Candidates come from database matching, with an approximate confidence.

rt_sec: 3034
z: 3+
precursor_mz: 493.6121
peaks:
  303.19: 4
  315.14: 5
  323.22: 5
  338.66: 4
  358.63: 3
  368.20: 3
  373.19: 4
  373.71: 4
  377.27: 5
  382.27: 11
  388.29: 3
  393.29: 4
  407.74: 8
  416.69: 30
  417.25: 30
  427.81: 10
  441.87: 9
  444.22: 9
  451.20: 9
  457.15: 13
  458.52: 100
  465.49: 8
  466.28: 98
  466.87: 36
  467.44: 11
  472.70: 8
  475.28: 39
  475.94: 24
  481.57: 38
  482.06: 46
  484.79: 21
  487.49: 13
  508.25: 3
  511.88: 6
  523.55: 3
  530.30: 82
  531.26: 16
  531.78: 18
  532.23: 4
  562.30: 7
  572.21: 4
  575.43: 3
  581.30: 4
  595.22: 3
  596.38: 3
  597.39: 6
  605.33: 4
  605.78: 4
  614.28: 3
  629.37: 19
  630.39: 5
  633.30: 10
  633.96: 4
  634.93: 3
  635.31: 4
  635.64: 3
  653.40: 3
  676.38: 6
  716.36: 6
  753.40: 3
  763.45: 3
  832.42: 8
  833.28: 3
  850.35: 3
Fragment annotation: 303.19 (y(2)); 417.25 (y(3)); 530.30 (y(4)); 629.37 (y(5)); 716.36 (y(6)); 562.30 (b(3)); 676.38 (b(4)); 763.45 (b(5)); 382.27 (b(5)++); 850.35 (b(6)); 475.28 (b(7)++); 531.78 (b(8)++); 416.69 (b(6)-H2O++); 466.28 (b(7)-H2O++); 531.26 (y(4) isotope); 630.39 (y(5) isotope)
Proposed sequence: [+304.2071]-SGLNSSVINQR, almost certain
Mods: a TMTpro tag on the N-terminus; Calculated mass: 1477.8173 Da; Precursor error: -1.9 ppm; Intensity explained: 43%; Protein match: Solute-binding protein family 5 domain-containing protein (KY5_5282, A0A291QES0); Location: 266-276; Organism: Streptomyces formicae; Precursor neutral mass: 1477.814 Da

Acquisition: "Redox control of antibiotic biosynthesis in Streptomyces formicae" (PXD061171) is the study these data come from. The sample comes from Streptomyces formicae. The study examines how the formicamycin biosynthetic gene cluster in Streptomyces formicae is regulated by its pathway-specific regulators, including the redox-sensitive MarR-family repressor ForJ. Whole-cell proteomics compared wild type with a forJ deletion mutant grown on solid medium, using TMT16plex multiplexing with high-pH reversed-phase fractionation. Conditions of this sample: material: whole-cell biomass; medium: SFM agar; time: 5 days growth. Digest: trypsin. MS instrument: Orbitrap Eclipse | fragmentation: CID. Fragment m/z values are accurate only to about 0.5.